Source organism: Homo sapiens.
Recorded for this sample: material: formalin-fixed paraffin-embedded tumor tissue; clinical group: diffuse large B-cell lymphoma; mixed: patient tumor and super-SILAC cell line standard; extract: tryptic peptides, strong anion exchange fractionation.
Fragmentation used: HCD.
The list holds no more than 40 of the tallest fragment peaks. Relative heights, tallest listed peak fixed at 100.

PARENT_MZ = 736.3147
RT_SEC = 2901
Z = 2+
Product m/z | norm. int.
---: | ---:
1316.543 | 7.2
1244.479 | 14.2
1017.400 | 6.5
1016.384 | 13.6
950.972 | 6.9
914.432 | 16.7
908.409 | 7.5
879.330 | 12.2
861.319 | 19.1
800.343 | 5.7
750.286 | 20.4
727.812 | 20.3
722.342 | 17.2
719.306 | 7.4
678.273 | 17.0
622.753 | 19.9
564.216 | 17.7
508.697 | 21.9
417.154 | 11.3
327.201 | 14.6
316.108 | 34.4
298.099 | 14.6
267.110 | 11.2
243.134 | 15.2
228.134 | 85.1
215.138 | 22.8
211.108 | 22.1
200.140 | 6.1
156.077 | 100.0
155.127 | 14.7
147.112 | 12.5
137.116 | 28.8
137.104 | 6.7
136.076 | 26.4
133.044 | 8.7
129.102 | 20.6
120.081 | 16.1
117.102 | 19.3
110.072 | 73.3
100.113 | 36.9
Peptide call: VQVEHEGEFTC(+57.02)H
Estimated confidence: very high
PTMs: carbamidomethylation on C11
Molecular formula: C62H90N18O22S
Calculated monoisotopic mass: 1470.6198 Da
Precursor mass error: -3.3 ppm
Bond coverage: 9 of 11
Source protein: Sialic acid-binding Ig-like lectin 10 (SIGLEC10, Q96LC7)
Precursor neutral mass: 1470.615 Da
Ions assigned: 156.08 y_1, 316.11 y_2, 417.15 y_3, 564.22 y_4, 750.29 y_6, 879.33 y_7, 1016.38 y_8, 508.70 y_8++, 622.75 y_10++, 228.13 b_2, 327.20 b_3, 722.34 b_6, 908.41 b_8, 1316.54 b_11, 298.10 y_2-H2O, 861.32 y_7-H2O, 678.27 y_11-NH3++, 211.11 b_2-NH3, 200.14 a_2, 727.81 prec-NH3++, 267.11 internal EH, 110.07 imm H, 120.08 imm F, 133.04 imm C(cam)